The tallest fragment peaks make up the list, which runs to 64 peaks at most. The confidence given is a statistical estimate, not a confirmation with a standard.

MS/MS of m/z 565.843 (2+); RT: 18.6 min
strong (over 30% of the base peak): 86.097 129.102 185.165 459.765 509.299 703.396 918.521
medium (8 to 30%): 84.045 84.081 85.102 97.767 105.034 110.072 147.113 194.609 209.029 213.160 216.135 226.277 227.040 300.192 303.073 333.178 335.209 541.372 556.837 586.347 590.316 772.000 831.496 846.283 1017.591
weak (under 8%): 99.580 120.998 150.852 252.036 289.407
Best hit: IVSKIEKGEK (confident, 99%)
Mods: none
Chemical formula: C50H91N13O16
Calculated mass: 1129.6707 Da
Cleavages seen: 7 of 9
Measured neutral mass: 1129.671 Da
Ions assigned:
* 185.165 = a(2)
* 918.521 = y(8)
* 86.097 = Imm-L/I
* 129.102 = y(1)-H2O
* 459.765 = y(8) 2+
* 509.299 = y(9) 2+
* 703.396 = y(6)
* 213.160 = b(2)
* 216.135 = int SK
* 84.081 = Imm-K-NH3
* 147.113 = y(1)
* 590.316 = y(5)
* 333.178 = y(3)
* 84.045 = Imm-E-H2O
* 831.496 = y(7)
* 541.372 = b(5)
* 556.837 = parent-H2O 2+
* 300.192 = b(3)
* 1017.591 = y(9)

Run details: The material is from Arabidopsis thaliana. Experimental condition: material: flowers, immunoprecipitated. Protease used: trypsin. Measurements were performed with Q Exactive as the instrument.